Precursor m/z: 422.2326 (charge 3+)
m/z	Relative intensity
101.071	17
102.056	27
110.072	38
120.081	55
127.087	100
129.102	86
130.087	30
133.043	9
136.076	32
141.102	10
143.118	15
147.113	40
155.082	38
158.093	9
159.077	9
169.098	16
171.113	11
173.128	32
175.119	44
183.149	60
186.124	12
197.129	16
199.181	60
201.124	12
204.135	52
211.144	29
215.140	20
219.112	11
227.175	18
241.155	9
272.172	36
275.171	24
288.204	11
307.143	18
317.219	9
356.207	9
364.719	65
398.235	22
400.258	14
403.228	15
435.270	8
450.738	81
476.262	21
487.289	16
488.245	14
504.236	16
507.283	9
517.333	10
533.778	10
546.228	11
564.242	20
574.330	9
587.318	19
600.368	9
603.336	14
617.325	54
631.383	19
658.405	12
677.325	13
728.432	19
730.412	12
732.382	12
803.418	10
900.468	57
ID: GPPLPAENKWR - 0.99
Modified residues: none
Chemical formula: C58H89N17O15
Backbone bonds with an ion: 8 of 10
From protein: Centrosomal protein of 41 kDa (CEP41, Q9BYV8)
Neutral mass: 1263.676 Da
Peak annotations:
102.056 immonium E
127.087 a2
155.082 b2
158.093 y1-NH3
175.119 y1
403.228 y10^3+
450.738 y7^2+
507.283 y8^2+
603.336 y4
732.382 y5
803.418 y6
900.468 y7

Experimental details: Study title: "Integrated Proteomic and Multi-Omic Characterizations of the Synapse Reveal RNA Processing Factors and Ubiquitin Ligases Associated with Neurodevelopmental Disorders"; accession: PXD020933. Species listed for the study: Homo sapiens and Mus musculus. Digestion enzyme: trypsin. The peptide ions were fragmented by HCD; the mass spectrometer was Q Exactive.